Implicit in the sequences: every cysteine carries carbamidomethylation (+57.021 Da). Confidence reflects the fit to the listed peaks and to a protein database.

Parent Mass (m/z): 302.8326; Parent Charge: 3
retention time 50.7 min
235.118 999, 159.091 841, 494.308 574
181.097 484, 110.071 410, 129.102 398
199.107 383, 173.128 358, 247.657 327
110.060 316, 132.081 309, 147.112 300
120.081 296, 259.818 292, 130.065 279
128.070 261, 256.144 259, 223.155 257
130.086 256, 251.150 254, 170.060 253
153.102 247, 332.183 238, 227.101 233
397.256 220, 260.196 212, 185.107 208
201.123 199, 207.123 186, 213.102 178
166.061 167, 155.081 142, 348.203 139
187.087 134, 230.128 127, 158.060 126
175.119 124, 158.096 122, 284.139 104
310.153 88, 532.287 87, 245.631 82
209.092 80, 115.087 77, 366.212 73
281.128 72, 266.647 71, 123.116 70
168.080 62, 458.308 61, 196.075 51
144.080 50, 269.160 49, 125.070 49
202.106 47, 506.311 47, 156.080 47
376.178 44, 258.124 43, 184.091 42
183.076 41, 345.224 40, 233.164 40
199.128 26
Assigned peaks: 147.112 [y1]; 260.196 [y2]; 397.256 [y3]; 199.128 [y3++]; 494.308 [y4]; 247.657 [y4++]; 227.101 [b2]; 129.102 [y1-H2O]; 130.086 [y1-NH3]; 332.183 [y5-NH3++]; 209.092 [b2-H2O]; 128.070 [a1]; 199.107 [a2]; 348.203 [internal PHI]; 110.071 [imm. H]; 159.091 [imm. W]
What it could be: {"[+26.0157]-EAWPHIK": "tentative, 60%", "anything else": "tentative, 40%"}
Neutral mass: 905.476 Da

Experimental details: The material is from Homo sapiens. Sample details: strain: LN308 glioblastoma cell line; material: conditioned medium (secretome); medium: serum-free DMEM; extract: ethanol-precipitated proteins, tryptic digest. Digested with trypsin. Recorded with HCD fragmentation (instrument: Q Exactive).